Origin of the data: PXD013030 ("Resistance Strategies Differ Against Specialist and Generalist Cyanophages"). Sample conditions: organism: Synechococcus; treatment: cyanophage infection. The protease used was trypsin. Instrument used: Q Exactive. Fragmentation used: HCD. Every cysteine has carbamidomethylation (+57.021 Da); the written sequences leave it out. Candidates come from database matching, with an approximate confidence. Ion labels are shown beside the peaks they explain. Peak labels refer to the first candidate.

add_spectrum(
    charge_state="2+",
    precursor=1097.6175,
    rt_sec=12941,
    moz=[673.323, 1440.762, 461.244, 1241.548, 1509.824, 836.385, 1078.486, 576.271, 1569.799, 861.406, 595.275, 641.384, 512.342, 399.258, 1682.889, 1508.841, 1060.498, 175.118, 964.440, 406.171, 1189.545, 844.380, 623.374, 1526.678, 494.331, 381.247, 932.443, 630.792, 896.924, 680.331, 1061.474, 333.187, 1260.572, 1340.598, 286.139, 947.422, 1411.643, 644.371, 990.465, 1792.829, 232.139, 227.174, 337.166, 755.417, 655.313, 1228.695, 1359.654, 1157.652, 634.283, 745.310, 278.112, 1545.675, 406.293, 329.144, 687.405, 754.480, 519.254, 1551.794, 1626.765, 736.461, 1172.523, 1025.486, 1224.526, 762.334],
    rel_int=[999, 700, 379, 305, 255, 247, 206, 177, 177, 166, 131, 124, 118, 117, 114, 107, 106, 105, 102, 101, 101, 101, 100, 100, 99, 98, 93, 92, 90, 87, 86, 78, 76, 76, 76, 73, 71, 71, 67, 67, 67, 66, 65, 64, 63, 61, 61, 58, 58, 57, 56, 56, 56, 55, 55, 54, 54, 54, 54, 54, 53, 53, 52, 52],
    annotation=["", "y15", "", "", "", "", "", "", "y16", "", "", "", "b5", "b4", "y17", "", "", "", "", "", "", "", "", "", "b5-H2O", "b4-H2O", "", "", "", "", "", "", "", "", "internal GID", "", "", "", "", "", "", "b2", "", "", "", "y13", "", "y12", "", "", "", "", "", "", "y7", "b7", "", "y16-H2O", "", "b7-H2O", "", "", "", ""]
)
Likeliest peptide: ILATLLEPDAGSVQVAGIDALK, high, 90%
Mods: none; Chemical formula: C98H168N24O32; Theoretical neutral mass: 2193.2256 Da; Backbone bonds with an ion: 8 of 21; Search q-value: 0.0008; Precursor neutral mass: 2193.220 Da